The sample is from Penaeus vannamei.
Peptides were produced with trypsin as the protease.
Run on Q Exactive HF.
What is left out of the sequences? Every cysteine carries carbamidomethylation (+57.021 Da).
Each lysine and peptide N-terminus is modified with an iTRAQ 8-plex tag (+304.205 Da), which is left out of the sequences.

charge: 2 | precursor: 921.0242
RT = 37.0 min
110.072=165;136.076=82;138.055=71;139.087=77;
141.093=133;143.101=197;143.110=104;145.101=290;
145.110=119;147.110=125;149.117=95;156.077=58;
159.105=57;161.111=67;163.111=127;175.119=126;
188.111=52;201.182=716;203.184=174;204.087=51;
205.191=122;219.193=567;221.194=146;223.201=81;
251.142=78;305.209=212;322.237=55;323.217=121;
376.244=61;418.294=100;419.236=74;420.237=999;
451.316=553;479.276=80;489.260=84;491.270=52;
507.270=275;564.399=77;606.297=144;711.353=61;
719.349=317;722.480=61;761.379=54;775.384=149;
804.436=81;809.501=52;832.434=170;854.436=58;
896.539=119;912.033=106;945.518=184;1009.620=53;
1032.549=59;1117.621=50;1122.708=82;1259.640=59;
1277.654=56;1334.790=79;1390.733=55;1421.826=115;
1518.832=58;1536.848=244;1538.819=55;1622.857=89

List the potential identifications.
DSPDLLSSGTIK [high, 99%]

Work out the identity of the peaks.
451.316 y1 +K; 564.399 y2 +I; 722.480 y4 +GT; 809.501 y5 +S; 896.539 y6 +S; 1009.620 y7 +L; 1122.708 y8 +L; 1334.790 y10 +PD; 1421.826 y11 +S; 420.237 b1 +D; 507.270 b2 +S; 719.349 b4 +PD; 832.434 b5 +L; 945.518 b6 +L; 1032.549 b7 +S; 1277.654 b10 +SGT; 1390.733 b11 +I; 489.260 b2-H2O; 1259.640 b10-H2O; 479.276 a2; 804.436 a5; 912.033 parent-H2O++; 305.209 cleaved tag

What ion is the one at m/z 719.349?
m/z 719.349 is labelled b4, which refers to the first 4 residues (DSPD), charge 1+.